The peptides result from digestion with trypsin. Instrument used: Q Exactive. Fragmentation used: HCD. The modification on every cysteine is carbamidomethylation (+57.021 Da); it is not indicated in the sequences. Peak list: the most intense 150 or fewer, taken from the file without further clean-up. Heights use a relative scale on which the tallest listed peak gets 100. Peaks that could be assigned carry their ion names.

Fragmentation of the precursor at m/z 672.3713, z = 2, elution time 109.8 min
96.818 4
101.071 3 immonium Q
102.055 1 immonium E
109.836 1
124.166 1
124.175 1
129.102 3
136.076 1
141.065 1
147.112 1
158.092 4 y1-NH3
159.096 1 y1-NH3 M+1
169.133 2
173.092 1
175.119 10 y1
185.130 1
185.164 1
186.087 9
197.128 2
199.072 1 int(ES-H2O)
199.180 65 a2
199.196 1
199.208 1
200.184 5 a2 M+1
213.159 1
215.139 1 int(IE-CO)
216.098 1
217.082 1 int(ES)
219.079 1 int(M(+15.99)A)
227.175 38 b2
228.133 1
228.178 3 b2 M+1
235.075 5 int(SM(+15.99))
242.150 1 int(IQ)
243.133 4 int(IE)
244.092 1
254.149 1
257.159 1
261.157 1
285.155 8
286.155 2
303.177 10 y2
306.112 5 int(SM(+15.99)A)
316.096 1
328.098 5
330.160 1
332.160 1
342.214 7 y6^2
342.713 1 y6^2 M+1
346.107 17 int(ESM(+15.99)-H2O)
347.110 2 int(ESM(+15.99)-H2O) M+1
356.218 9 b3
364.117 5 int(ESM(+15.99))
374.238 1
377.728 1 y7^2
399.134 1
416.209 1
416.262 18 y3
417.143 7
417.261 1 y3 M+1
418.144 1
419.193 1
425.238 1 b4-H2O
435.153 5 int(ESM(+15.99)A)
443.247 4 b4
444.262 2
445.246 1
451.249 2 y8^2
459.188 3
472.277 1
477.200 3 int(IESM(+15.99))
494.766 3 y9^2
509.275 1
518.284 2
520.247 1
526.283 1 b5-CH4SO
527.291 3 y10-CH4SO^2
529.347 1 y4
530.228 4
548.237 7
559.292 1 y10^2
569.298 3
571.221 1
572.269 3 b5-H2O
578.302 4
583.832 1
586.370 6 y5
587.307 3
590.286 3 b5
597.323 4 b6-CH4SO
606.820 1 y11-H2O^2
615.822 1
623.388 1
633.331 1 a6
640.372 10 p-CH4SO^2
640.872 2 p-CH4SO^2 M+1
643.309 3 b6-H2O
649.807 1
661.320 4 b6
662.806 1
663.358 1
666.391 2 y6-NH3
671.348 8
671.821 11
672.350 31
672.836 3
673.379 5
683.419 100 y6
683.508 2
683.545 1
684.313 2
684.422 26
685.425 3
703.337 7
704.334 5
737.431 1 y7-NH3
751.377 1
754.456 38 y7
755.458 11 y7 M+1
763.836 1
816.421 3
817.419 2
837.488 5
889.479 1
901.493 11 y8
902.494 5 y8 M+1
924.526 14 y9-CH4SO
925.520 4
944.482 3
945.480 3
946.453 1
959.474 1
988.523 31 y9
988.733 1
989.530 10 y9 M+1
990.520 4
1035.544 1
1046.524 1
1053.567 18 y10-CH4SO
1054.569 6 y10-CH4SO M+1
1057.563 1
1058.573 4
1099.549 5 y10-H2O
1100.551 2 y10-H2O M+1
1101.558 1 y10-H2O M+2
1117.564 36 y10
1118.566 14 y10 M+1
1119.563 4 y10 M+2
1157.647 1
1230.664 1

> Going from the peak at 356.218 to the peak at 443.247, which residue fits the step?
The distance between the peaks is 87.029, which fits the residue mass of serine (S), 87.032.

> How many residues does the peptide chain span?
The peptide has 12 residues.

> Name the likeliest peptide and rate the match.
LIESM(+15.99)APGIIQR [confident]

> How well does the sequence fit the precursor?
Calculated m/z: 672.3712; error: +0.1 ppm.

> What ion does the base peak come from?
m/z 683.419: y6, the last 6 residues (PGIIQR), charge 1+.